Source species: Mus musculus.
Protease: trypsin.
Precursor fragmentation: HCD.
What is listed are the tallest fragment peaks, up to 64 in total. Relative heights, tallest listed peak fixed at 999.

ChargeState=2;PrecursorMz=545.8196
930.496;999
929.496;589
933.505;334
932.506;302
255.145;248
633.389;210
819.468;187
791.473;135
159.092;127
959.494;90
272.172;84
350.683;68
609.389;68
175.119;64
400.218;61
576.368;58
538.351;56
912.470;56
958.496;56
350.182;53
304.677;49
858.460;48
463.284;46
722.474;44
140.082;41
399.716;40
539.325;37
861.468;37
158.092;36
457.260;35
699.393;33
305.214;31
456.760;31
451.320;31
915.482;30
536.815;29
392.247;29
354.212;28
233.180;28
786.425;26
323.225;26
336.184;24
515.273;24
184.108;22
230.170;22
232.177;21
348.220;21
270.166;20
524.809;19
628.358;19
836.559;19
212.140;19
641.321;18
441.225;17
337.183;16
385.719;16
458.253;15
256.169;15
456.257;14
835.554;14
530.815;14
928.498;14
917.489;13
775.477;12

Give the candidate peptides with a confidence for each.
[TMTpro]-SALGWPR
Estimated confidence: 0.99

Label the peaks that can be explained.
158.092 y1-NH3 | 159.092 imm W | 175.119 y1 | 255.145 y2-NH3 | 272.172 y2 | 305.214 cleaved tag | 392.247 b1 | 441.225 y3-NH3 | 458.253 y3 | 463.284 b2 | 515.273 y4 | 536.815 parent-H2O^2 | 576.368 b3 | 628.358 y5 | 633.389 b4 | 699.393 y6 | 791.473 a5 | 819.468 b5